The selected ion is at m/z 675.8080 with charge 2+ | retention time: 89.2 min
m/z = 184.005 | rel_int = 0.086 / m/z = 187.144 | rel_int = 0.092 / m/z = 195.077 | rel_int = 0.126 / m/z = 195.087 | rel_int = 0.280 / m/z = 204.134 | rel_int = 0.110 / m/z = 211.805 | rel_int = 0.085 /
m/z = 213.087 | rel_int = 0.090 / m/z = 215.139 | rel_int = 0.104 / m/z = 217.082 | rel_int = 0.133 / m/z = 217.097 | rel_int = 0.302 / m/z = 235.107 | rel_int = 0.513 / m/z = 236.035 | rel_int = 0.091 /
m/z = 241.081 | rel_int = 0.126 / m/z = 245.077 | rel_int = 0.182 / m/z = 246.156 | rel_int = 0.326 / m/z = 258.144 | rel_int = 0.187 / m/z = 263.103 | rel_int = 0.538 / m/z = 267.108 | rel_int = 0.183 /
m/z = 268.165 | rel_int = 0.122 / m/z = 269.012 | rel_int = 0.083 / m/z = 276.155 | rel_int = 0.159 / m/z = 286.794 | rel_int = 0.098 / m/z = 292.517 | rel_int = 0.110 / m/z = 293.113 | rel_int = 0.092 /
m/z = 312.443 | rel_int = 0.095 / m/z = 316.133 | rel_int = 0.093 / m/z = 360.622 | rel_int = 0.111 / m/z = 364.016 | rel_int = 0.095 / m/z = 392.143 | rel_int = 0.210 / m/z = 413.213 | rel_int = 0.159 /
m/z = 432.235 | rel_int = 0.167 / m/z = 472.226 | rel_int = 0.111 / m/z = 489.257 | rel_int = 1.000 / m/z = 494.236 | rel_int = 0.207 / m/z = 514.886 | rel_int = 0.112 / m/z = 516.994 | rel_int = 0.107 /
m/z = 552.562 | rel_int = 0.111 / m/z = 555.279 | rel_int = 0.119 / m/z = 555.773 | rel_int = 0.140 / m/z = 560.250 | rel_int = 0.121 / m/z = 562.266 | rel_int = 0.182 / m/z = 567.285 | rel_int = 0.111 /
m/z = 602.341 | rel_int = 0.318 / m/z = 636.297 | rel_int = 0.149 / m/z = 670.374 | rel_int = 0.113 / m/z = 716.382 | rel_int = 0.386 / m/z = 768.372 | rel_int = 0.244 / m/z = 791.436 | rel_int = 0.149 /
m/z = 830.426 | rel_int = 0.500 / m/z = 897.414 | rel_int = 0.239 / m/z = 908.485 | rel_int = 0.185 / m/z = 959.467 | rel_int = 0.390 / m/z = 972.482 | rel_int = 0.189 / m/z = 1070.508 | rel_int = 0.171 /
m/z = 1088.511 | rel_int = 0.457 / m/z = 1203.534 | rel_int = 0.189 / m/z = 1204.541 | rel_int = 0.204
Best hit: FDEENNIGWAR
Confidence in the match: 99%
Modified residues: none | Share of listed intensity explained: 51% | Cleavages seen: 9 of 10 | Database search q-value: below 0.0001 | Protein match: Polyphosphate kinase 1 (ppk1, P58991) | Residues: 408-418 | Protein's organism: Chlorobaculum tepidum | Neutral mass: 1349.601 Da | Stretches of unproven order: A10-R11
Peaks accounted for:
217.082  internal DE-28
235.107  a2
245.077  internal DE
246.156  y2
263.103  b2
392.143  b3
432.235  y3
472.226  y4-17
489.257  y4
602.341  y5
716.382  y6
830.426  y7
959.467  y8
1070.508  y9-18
1088.511  y9
1203.534  y10
1204.541  y10 isotope

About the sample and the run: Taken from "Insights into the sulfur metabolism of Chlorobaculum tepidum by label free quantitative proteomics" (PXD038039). Derived from Chlorobaculum tepidum TLS. Sample conditions: material: whole cell lysate; time: 20 hours post incubation. Proteins were proteolysed with trypsin. The experiment used HCD for fragmentation.